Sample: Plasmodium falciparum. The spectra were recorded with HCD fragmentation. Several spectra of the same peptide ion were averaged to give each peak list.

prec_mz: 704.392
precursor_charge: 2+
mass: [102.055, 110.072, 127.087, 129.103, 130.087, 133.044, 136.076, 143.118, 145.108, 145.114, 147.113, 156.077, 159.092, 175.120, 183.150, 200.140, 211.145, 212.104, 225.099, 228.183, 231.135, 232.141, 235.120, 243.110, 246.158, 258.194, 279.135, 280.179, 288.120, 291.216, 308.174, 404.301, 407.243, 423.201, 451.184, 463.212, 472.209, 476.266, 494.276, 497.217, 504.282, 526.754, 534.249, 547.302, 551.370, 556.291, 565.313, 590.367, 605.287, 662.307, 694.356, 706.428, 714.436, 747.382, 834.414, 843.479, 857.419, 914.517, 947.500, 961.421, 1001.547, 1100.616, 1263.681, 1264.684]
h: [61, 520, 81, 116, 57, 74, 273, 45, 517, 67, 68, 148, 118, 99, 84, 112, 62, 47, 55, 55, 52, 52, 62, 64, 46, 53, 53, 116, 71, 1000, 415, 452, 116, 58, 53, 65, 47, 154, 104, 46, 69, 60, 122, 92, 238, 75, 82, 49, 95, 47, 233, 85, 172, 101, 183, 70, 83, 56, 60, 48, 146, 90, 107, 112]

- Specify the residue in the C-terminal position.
  K = lysine.

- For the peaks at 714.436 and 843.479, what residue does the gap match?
  Observed 129.043, residue mass 129.043, matched to glutamate (E).

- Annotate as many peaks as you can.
  immonium E 102.055, immonium Y 136.076, cleaved tag 145.108, a1 280.179, internal-SAE 288.120, y1 291.216, b1 308.174, y2 404.301, b2 407.243, internal-SAEY 451.184, b3-H2O 476.266, b3 494.276, b4-H2O 547.302, y3 551.370, b4 565.313, b5 694.356, y4 714.436, y5 843.479, b6 857.419, y6 914.517, y7 1001.547, y8 1100.616

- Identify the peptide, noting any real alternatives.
    [iTRAQ4plex]-YVSAEYFIK[iTRAQ4plex] 99%

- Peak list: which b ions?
  b1, b2, b3, b4, b5 and b6.

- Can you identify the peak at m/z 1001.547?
  Peak at m/z 1001.547, assigned y7: the last 7 residues (SAEYFIK), charge 1+.

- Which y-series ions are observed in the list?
  y1, y2, y3, y4, y5, y6, y7 and y8.